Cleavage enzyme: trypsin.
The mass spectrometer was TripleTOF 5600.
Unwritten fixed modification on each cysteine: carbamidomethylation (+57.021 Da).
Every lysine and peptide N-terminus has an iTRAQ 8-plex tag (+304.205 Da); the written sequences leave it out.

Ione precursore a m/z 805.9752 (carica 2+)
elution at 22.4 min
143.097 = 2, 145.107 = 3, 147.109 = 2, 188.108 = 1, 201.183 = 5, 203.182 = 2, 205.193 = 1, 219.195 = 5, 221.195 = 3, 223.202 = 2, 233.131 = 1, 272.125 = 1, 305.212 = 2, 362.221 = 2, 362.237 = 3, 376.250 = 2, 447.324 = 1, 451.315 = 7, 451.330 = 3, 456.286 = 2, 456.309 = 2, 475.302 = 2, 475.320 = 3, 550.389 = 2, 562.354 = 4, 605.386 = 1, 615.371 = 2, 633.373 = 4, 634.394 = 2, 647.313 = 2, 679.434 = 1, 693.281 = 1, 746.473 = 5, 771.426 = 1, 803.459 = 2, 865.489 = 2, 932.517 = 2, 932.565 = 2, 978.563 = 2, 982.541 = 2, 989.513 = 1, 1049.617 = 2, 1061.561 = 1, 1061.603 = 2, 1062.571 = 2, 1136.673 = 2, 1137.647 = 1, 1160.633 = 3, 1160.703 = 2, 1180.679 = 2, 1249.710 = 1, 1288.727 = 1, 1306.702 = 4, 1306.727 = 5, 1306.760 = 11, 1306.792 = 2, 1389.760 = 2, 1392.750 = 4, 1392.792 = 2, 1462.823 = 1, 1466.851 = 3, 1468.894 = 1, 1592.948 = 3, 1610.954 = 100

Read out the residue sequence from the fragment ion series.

For the precursor at m/z 805.9752 in charge state 2+, the neutral mass is 1609.936 Da.

The y-ion series, read from the C-terminus, with a start of 19.018 (water plus a proton):
y1 451.315: +432.297 = K(+304.21)
y2 550.389: +99.074 = V
y3 679.434: +129.045 = E
y5 865.489: +186.055 = a gap (could be A + D, or E + G, in either order)
y6 978.563: +113.074 = L/I
y7 1049.617: +71.054 = A
Between the last y ion and the whole peptide (MH+): 561.33 = a gap (could be A + W, or E + Q, after taking off the terminal +304.21, in either order)

b ions read from the N-terminal end; the starting point is a proton (1.007):
b1 362.237: +361.230 = G with the terminal +304.21
b2 475.320: +113.083 = L/I
b3 562.354: +87.034 = S
b5 746.473: +184.119 = a gap (could be A + L/I, in either order)
b ion 932.517: +186.044 = a gap (residues unknown)
b ion 1061.561: +129.044 = E
b ion 1160.633: +99.072 = V
Whole peptide (MH+, less water) minus the last b ion: 432.30 = K(+304.21)

Result: GLSAL[186.044]EVK, incomplete where a mass is shown. L is written for L/I.

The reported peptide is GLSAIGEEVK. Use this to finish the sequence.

186.044 Da is GE, whose residues add up to 186.064.
Calculated mass 1609.950 Da; observed 1609.936 Da.

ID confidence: almost certain, 99%
Peak annotations:
parent 1610.954
y1 451.315
b5 746.473
b3 562.354
b9 1160.633
b2 475.320
b1 362.237
tag ion 305.212
y5 865.489
b7 932.517
y7 1049.617
y6 978.563
b4-H2O 615.371
y2 550.389
a2 447.324
b8 1061.561
y9 1249.710
y3 679.434